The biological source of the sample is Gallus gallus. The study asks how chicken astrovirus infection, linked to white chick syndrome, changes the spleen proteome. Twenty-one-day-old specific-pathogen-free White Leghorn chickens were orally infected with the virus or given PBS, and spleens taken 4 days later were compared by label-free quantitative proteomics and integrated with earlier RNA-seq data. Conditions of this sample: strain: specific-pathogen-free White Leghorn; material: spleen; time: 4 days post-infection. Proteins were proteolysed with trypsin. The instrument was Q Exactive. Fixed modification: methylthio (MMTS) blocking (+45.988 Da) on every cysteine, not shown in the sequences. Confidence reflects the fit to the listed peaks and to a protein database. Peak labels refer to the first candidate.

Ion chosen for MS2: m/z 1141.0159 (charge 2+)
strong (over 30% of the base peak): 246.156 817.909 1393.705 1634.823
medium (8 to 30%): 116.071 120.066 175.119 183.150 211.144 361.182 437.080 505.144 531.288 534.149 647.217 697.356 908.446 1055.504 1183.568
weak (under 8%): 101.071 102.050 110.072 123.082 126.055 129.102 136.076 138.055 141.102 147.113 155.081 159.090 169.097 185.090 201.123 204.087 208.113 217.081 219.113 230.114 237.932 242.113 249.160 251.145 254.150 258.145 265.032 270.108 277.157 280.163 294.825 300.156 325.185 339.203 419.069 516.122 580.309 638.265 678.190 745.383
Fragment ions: 101.071 -> imm Q; 136.076 -> imm Y; 155.081 -> int(PG); 175.119 -> y1; 183.150 -> int(PL-CO); 185.090 -> int(SP); 211.144 -> int(PL); 242.113 -> int(PGS); 246.156 -> y2; 265.032 -> b2; 270.108 -> int(GDP); 339.203 -> int(PLQ); 361.182 -> y3; 419.069 -> b4-H2O; 437.080 -> b4; 516.122 -> b5-H2O; 531.288 -> y5; 580.309 -> int(PGSPLQ); 647.217 -> b6; 697.356 -> y12++; 745.383 -> y7; 817.909 -> y15++; 908.446 -> y8; 1055.504 -> y9; 1183.568 -> y10; 1393.705 -> y12; 1634.823 -> y15
Suggested sequence: CDGDPLPGSPLQFYVDAVDAR, probability 0.99
Mods: only the fixed ones | Molecular formula: C99H149N25O33S2 | Calculated mass: 2280.0191 Da | Error: -0.8 ppm | Matched intensity: 74% | Protein: CgABP260 (Q90WF0) | Location: 1781-1801 | Observed mass: 2280.017 Da